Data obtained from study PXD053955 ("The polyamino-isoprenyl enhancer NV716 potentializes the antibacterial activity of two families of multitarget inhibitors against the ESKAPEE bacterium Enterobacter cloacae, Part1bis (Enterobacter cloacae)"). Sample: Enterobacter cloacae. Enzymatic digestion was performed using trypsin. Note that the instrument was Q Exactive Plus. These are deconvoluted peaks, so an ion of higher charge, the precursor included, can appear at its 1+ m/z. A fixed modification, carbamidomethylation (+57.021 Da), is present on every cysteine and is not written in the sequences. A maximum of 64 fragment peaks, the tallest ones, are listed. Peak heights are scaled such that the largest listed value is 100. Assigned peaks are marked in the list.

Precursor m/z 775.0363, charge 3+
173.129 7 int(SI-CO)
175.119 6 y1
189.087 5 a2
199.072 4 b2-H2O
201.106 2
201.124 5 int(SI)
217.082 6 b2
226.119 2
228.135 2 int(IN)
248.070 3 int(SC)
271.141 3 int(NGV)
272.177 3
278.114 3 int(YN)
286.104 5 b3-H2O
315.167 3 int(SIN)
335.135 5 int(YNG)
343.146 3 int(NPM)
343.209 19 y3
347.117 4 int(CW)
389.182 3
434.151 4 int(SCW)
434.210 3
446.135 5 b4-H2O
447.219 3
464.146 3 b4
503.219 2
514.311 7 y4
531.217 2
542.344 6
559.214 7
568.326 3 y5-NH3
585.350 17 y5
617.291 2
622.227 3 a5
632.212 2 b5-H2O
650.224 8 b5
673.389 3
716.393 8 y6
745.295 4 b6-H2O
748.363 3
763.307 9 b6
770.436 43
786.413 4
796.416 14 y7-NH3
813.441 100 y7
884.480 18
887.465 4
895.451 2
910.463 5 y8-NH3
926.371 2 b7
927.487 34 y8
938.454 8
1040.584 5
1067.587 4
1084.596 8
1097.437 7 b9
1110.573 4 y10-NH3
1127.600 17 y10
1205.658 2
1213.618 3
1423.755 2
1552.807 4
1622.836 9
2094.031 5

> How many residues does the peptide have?
Number of residues: 20.

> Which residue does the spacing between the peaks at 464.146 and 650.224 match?
Observed difference: 186.078. Matching residue: tryptophan (W). Residue mass: 186.079.

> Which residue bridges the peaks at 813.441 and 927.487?
The residue mass of asparagine (N) is 114.043, which matches the gap of 114.046.

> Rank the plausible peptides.
DTSCWIYNGVSINPMAK(carb)PAR, probability 90%

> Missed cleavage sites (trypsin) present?
None present.

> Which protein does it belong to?
Arginine deiminase (arcA_5, A0A377MA78), residues 96 to 115; the same sequence is also encoded elsewhere (other genes: 1).